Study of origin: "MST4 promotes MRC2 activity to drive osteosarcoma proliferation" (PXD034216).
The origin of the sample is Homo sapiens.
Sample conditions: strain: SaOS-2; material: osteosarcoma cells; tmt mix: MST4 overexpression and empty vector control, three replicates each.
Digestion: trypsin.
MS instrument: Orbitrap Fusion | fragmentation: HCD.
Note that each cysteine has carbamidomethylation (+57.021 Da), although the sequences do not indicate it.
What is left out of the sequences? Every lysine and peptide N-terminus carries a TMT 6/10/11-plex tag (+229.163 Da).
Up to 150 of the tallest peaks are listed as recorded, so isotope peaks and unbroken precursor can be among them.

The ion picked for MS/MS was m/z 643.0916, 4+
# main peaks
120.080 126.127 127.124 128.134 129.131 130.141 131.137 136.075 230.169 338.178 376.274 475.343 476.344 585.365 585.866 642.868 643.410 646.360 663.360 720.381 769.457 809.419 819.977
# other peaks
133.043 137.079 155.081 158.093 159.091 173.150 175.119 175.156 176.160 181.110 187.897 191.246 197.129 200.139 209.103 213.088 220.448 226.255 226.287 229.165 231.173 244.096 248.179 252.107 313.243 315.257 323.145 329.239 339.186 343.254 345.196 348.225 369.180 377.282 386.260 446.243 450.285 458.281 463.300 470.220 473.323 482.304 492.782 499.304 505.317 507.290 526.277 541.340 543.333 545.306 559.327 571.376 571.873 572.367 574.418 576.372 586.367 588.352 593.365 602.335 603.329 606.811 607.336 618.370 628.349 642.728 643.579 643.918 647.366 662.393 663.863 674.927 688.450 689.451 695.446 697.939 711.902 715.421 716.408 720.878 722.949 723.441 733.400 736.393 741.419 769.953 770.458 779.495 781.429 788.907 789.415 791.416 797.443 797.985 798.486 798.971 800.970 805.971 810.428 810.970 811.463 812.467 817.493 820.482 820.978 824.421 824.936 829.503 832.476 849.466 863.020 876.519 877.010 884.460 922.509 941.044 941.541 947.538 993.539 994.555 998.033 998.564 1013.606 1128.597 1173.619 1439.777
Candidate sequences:
* SELSYLAHNLCEIDKYR | 0.99
Molecular formula: C108[13C]8H183N27[15N]2O34S
Monoisotopic mass: 2568.3412 Da
Mass error: -1.5 ppm
Explained intensity: 42%
Backbone bonds with an ion: 12 of 16
Source protein: Cell division cycle protein 23 homolog (CDC23, Q9UJX2)
Protein positions: 314-330
Protein's organism: Homo sapiens
Order not fixed by the main ion series: S1-E2, C11-D14
What each peak is: 175.119 = y1, 338.178 = y2, 695.446 = y3, 348.225 = y3 2+, 606.811 = y7 2+, 663.360 = y8 2+, 1439.777 = y9, 720.381 = y9 2+, 788.907 = y10 2+, 526.277 = y10 3+, 824.421 = y11 2+, 446.243 = b2, 559.327 = b3, 646.360 = b4, 809.419 = b5, 922.509 = b6, 993.539 = b7, 158.093 = y1-NH3, 628.349 = b4-H2O, 791.416 = b5-H2O, 781.429 = a5, 323.145 = AHN internal, 715.421 = EIDK internal, 133.043 = imm. C(cam), 136.075 = imm. Y, 230.169 = whole tag, 126.127 = reporter ion, 127.124 = reporter ion, 128.134 = reporter ion, 129.131 = reporter ion, 130.141 = reporter ion, 131.137 = reporter ion, 137.079 = imm. Y 13C, 231.173 = whole tag 13C, 647.366 = b4 13C, 663.863 = y8 2+ 13C, 720.878 = y9 2+ 13C, 789.415 = y10 2+ 13C, 810.428 = b5 13C